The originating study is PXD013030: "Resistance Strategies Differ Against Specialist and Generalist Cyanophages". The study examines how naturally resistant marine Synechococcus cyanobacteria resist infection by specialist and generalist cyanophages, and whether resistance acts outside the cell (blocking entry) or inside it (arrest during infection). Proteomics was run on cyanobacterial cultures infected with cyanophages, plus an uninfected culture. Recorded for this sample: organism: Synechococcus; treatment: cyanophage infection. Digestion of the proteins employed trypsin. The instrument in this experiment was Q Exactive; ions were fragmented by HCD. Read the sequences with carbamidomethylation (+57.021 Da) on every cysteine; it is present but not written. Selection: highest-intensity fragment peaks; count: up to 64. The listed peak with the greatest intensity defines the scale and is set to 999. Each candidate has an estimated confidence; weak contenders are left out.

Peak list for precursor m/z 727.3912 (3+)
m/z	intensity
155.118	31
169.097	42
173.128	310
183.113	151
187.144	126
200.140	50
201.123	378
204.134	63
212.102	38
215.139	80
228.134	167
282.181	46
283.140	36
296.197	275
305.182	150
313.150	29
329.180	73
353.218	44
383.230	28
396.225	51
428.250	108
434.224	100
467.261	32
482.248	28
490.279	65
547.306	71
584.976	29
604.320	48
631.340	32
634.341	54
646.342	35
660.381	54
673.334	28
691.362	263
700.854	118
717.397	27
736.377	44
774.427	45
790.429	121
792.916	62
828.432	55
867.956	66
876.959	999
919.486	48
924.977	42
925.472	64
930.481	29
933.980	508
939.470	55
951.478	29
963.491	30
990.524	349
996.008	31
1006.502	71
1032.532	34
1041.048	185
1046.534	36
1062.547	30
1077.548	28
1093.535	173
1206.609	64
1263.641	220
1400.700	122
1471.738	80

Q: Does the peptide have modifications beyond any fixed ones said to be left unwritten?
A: No, none to report.

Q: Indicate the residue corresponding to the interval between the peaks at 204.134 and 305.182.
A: Spacing 101.048 -> threonine (T), residue mass 101.048.

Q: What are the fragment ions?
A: 204.134 -> y2, 305.182 -> y3, 434.224 -> y4, 547.306 -> y5, 634.341 -> y6, 691.362 -> y7, 790.429 -> y8, 1006.502 -> y10, 1093.535 -> y11, 1263.641 -> y13, 1400.700 -> y14, 700.854 -> y14(2+), 1471.738 -> y15, 736.377 -> y15(2+), 792.916 -> y16(2+), 828.432 -> y17(2+), 876.959 -> y18(2+), 933.980 -> y19(2+), 990.524 -> y20(2+), 1041.048 -> y21(2+), 201.123 -> b2, 428.250 -> b4, 867.956 -> y18-H2O(2+), 924.977 -> y19-H2O(2+), 925.472 -> y19-NH3(2+), 1032.532 -> y21-NH3(2+), 183.113 -> b2-H2O, 296.197 -> b3-H2O, 173.128 -> a2, 169.097 -> int PA, 187.144 -> int TI-CO, 200.140 -> int IN-CO, 212.102 -> int NP, 215.139 -> int TI, 228.134 -> int IN, 282.181 -> int PAL, 283.140 -> int NPA, 329.180 -> int TIN, 353.218 -> int PALA, 396.225 -> int INPA, 490.279 -> int PALAH

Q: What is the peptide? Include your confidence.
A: VTINPALAHGISSEVGSIETGK [confident]

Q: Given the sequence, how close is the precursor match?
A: Theory gives m/z 727.3901; the error is then +1.5 ppm.

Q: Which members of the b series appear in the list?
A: b2 and b4.